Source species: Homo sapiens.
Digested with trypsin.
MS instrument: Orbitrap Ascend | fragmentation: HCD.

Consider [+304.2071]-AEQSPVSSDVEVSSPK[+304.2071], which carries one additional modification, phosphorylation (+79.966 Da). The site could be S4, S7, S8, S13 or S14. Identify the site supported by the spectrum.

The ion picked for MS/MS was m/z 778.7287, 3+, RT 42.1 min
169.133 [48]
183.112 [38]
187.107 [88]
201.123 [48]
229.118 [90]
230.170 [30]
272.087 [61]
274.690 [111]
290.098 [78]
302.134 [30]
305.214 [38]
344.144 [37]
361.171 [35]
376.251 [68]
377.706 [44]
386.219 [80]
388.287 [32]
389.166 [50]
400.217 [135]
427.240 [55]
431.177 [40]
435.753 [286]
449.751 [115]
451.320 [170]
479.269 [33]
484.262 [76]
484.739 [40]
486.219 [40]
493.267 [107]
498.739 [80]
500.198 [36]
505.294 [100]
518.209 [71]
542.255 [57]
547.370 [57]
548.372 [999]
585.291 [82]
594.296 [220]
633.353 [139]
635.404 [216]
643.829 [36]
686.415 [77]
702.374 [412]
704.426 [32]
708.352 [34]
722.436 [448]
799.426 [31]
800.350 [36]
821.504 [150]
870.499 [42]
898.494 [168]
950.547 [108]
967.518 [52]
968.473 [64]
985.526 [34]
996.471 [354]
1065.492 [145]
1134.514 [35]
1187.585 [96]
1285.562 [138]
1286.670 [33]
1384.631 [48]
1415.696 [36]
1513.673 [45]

Site assignment: S4 ([+304.2071]-AEQS[+79.9663]PVSSDVEVSSPK[+304.2071]). The observation of b4 at 800.350 and b6 at 996.471 is consistent with S4 and inconsistent with S7. Judged by b4 at 800.350 and b6 at 996.471, the fit is to S4 and not to S8. Checked against y4 at 722.436, y5 at 821.504 and b6 at 996.471: S4 fits, no fit for S13.

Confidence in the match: almost certain, 99%
Fragment matches: 451.320 y1, 548.372 y2, 274.690 y2++, 635.404 y3, 722.436 y4, 821.504 y5, 950.547 y6, 376.251 b1, 505.294 b2, 633.353 b3, 800.350 b4, 996.471 b6, 1285.562 b9, 1384.631 b10, 1513.673 b11, 704.426 y4-H2O, 702.374 b4-H3PO4, 799.426 b5-H3PO4, 898.494 b6-H3PO4, 985.526 b7-H3PO4, 1065.492 b7-H2O, 1187.585 b9-H3PO4, 1415.696 b11-H3PO4, 968.473 a6, 187.107 internal VS, 201.123 internal VE-CO, 229.118 internal VE, 272.087 internal SSD-H2O, 290.098 internal SSD, 302.134 internal SDV, 344.144 internal DVE, 389.166 internal VSSD, 431.177 internal SDVE, 486.219 internal PVSSD, 585.291 internal PVSSDV, 305.214 cleaved tag